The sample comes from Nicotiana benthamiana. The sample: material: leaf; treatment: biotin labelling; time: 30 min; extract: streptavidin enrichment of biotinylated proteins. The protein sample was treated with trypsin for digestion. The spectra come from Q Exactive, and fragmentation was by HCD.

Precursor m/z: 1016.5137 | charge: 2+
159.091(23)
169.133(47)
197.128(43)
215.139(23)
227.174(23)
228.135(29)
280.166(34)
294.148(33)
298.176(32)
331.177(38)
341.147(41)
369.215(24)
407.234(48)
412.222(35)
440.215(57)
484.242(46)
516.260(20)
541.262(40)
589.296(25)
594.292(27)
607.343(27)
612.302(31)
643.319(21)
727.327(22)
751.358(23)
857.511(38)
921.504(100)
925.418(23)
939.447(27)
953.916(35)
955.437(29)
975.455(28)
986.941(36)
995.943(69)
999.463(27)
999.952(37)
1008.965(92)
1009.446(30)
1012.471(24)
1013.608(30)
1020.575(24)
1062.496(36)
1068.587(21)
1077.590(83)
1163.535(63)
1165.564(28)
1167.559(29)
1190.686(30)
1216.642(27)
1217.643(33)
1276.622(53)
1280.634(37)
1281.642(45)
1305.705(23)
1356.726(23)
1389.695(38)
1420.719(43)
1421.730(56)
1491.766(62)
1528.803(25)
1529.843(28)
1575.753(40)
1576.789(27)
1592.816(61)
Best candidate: AGDPVTADDLGVGGALTVLM[+31.9898]K (doubtful, 35%); or none of these (leaning, 65%)
Fragment annotation: 921.504 y9, 1077.590 y11, 1491.766 y15, 1592.816 y16, 440.215 b5, 1421.730 y14 M+1, 484.242 internal-PVTAD, 1420.719 y14, 341.147 b4, 541.262 b6, 412.222 a5, 280.166 internal-PVT-H2O, 298.176 internal-PVT, 612.302 b7, 1190.686 y12, 955.437 b10, 594.292 b7-H2O, 1020.575 y10, 1012.471 b11, 369.215 internal-PVTA, 1305.705 y13, 727.327 b8